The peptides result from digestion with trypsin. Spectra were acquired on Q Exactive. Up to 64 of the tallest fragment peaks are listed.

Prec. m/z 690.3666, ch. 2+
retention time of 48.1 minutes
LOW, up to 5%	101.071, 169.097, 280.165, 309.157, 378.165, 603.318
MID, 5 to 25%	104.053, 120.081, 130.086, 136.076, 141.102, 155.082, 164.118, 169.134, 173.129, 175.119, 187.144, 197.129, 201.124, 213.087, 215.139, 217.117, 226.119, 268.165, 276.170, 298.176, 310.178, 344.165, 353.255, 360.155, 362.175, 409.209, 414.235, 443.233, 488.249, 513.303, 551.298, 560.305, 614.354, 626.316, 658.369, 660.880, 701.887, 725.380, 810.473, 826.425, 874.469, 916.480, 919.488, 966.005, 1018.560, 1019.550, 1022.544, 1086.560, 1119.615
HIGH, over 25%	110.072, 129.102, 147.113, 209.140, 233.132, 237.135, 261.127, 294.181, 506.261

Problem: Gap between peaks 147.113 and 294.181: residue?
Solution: Difference 147.068, in line with phenylalanine (F) (residue mass 147.068).

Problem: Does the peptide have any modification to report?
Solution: The answer is yes: oxidation on M1 and deamidation on N10.

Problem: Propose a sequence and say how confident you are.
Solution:
* M(+15.99)LTVGDKIPN(+0.98)FK (0.99)

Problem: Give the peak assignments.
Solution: y2 (294.18); y4 (506.26); a2 (233.13); b2 (261.13); y1-H2O (129.10); y1 (147.11); b3-H2O (344.17); y8 (919.49); b3 (362.18); b2-CH4SO (197.13); y10 (1119.62); y1-NH3 (130.09); y4-H2O (488.25); imm(F) (120.08); b8 (874.47); internal-TV-CO (173.13); b10 (1086.56); b8-CH4SO (810.47); internal-TV (201.12); internal-LT (215.14); y3 (409.21); y9 (1018.56); y2-H2O (276.17); b3-CH4SO (298.18); precursor-CH4SO^2+ (658.37); b4-H2O (443.23); y10^2+ (560.31); internal-LT-CO (187.14); internal-PN(+0.98)F (360.16); internal-PN(+0.98) (213.09); internal-GDKI (414.24); imm(M) (104.05); y10-H2O^2+ (551.30)

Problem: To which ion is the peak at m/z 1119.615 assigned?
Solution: m/z 1119.615 is due to y10, that is, the last 10 residues (TVGDKIPNFK), charge 1+.

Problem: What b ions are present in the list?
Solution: b2, b3, b8 and b10.

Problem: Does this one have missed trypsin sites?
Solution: 1 altogether: after K7.